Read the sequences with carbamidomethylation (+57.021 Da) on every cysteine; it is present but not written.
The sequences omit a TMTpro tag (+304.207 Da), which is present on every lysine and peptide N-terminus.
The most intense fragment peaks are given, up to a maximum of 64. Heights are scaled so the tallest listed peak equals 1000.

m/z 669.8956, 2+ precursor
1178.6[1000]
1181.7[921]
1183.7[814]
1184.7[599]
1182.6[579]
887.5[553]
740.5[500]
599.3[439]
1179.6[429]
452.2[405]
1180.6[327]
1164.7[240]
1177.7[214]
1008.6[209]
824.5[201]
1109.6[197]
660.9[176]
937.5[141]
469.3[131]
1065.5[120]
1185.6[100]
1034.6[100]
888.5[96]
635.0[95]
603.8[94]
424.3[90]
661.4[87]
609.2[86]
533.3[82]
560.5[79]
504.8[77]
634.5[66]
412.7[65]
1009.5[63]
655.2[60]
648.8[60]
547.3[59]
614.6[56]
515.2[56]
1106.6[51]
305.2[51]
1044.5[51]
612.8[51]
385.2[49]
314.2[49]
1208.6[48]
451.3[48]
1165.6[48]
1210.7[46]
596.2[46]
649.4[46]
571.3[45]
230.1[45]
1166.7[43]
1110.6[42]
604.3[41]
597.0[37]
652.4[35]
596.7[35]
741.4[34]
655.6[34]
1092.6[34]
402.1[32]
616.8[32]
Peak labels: y4 (402.1) | y5 (515.2) | y7 (740.5) | y8 (887.5) | b1 (452.2) | b2 (599.3) | b4 (824.5) | b5 (937.5) | b6 (1008.6) | b7 (1065.5) | b8 (1164.7) | y3-NH3 (314.2) | y4-NH3 (385.2) | a1 (424.3) | a2 (571.3) | parent-H2O++ (660.9) | y7 iso1 (741.4) | y8 iso1 (888.5) | b6 iso1 (1009.5) | b8 iso1 (1165.6)
Best match: FFPQLAGVR
Conf.: 0.99
Precursor error: -1.0 ppm
Backbone bonds with an ion: 7 of 8
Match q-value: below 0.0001
Neutral mass: 1337.777 Da

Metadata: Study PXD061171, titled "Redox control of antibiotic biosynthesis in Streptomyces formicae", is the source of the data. The biological source of the sample is Streptomyces formicae. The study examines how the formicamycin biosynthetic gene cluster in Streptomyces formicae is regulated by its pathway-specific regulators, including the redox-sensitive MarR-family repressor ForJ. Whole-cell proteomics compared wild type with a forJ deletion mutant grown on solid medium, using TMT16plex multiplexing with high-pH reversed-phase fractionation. The sample: material: whole-cell biomass; medium: SFM agar; time: 5 days growth. Proteolysis was carried out with trypsin. Data were collected with CID fragmentation on Orbitrap Eclipse. MS2 resolution: low (0.5 m/z tolerance).